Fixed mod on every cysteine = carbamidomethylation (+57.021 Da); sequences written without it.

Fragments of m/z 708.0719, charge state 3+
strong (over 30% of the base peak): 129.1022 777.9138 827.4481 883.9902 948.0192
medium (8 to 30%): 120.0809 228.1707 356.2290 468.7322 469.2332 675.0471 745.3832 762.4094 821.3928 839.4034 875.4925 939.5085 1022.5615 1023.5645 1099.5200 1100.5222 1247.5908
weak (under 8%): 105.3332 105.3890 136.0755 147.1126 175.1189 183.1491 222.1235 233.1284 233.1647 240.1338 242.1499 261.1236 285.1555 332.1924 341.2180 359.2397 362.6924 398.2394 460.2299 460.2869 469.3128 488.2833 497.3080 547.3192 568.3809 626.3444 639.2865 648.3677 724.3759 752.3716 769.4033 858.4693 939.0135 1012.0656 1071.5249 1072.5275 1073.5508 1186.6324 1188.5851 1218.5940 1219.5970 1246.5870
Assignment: VKQLVPIRDQSLQEELAR
Conf.: almost certain
Lower-ranked matches: -
Elemental formula: C92H160N28O29
Precursor error: +1.5 ppm
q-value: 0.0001
Protein match: Alpha-actinin-2 (ACTN2, P35609)
Species: Homo sapiens
Order taken from the database: P6-R8, Q10-S11, Q13-E14, L16-A17
Peak labels: 175.1189 is y1 | 228.1707 is b2 | 242.1499 is int(QL) | 341.2180 is int(QLV) | 356.2290 is b3 | 359.2397 is y3 | 469.3128 is b4 | 488.2833 is y4 | 568.3809 is b5 | 675.0471 is y17³⁺ | 745.3832 is y6 | 769.4033 is y13-NH3²⁺ | 777.9138 is y13²⁺ | 827.4481 is y14²⁺ | 858.4693 is y7 | 883.9902 is y15²⁺ | 939.5085 is y16-NH3²⁺ | 948.0192 is y16²⁺ | 1012.0656 is y17²⁺ | 1073.5508 is y9 | 1188.5851 is y10

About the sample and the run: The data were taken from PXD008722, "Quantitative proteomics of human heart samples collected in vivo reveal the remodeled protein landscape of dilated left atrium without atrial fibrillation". The sample was obtained from Homo sapiens. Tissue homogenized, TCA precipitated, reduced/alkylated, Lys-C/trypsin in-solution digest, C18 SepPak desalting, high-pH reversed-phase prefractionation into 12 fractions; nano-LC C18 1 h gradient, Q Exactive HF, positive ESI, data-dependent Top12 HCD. Experimental condition: material: right atrium biopsy; clinical group: mitral valve regurgitation; fraction: 6. Proteins were digested with trypsin. The fragments were produced by HCD.